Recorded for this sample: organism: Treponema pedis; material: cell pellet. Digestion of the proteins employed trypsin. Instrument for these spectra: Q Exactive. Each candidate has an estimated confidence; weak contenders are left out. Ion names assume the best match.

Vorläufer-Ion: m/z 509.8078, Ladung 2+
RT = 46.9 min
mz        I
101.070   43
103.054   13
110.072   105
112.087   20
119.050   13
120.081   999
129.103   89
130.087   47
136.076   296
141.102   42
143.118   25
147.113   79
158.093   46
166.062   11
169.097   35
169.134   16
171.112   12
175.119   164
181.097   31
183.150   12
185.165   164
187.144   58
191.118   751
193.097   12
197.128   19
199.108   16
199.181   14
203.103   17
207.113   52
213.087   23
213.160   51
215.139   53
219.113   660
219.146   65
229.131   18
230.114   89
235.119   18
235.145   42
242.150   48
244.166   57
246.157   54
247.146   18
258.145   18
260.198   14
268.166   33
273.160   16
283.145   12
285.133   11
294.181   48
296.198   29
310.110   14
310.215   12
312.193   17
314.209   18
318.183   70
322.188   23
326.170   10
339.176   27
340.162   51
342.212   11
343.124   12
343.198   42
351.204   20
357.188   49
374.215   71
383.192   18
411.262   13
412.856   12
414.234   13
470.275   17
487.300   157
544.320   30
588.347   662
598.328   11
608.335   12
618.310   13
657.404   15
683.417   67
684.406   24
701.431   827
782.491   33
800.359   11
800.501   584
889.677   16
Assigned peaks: immonium Q at 101.07, immonium R-NH3 at 112.09, immonium F at 120.08, y1-NH3+ at 158.09, y1+ at 175.12, int(VL-CO) at 185.17, int(LT-CO) at 187.14, a2+ at 191.12, int(LT-H2O) at 197.13, int(VL) at 213.16, int(LT) at 215.14, b2+ at 219.11, y2-NH3+ at 229.13, int(LQ) at 242.15, y2+ at 246.16, int(FV) at 247.15, int(VLT-H2O) at 296.20, int(VLT) at 314.21, b3+ at 318.18, y6-H2O++ at 342.21, int(TLQ) at 343.20, y3-NH3+ at 357.19, y3+ at 374.22, int(TLQA) at 414.23, y4-NH3+ at 470.28, y4+ at 487.30, y5+ at 588.35, y6-H2O+ at 683.42, y6-NH3+ at 684.41, y6+ at 701.43, y7-H2O+ at 782.49, y7+ at 800.50
Peptide candidates:
  AFVLTLQAR	high, 99%
Calculated mass: 1017.5971 Da
Bond coverage: 7 of 8
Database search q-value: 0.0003
Protein match: Glycine dehydrogenase subunit 1 (gcvP1, S5ZVJ8)
Position in protein: 297-305
Stretches of unproven order: A1-F2